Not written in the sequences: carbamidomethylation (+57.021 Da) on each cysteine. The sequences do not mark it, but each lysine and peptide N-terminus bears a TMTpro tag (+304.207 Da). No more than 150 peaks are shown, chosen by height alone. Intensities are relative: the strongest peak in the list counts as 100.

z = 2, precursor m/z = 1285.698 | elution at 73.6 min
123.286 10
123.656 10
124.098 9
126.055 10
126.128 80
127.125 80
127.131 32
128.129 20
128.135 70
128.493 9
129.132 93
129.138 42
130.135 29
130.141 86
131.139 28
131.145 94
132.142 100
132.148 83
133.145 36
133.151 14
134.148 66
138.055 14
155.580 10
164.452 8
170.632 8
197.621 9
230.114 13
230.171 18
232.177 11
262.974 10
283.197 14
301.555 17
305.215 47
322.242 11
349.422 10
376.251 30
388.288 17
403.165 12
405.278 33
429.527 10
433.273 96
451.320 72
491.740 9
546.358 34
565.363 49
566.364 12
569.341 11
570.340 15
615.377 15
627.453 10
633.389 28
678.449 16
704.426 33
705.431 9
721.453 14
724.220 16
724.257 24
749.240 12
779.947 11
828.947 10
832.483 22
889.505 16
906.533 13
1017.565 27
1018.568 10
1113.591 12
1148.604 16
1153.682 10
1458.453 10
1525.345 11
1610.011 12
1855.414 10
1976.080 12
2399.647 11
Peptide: QLSAQGQMTQLCELINK (99%)
Modifications: only the fixed ones
Molecular formula: C97[13C]14H190N26[15N]4O34S2
Organism: Rattus norvegicus
Precursor neutral mass: 2569.381 Da
Residues whose order the peaks leave open: T9-L14
Marked peaks:
126.128  reporter
127.125  reporter
127.131  reporter
128.129  reporter
128.135  reporter
129.132  reporter
129.138  reporter
130.135  reporter
130.141  reporter
131.139  reporter
131.145  reporter
132.142  reporter
132.148  reporter
133.145  reporter
133.151  reporter
134.148  reporter
230.114  internal TQ
305.215  tag ion
403.165  internal LCE
405.278  a(1)
433.273  b(1)
451.320  y(1)
546.358  b(2)
565.363  y(2)
566.364  y(2) iso1
615.377  b(3)-H2O
633.389  b(3)
678.449  y(3)
704.426  b(4)
705.431  b(4) iso1
832.483  b(5)
889.505  b(6)
1017.565  b(7)
1018.568  b(7) iso1
1148.604  b(8)

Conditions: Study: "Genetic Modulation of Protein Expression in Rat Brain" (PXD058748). Material from Rattus norvegicus was analysed. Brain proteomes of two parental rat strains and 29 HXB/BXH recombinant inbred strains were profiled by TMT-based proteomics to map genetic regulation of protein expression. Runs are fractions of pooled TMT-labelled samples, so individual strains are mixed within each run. Sample details: material: whole brain. Proteolysis: trypsin. Data were collected with HCD fragmentation on Orbitrap Fusion.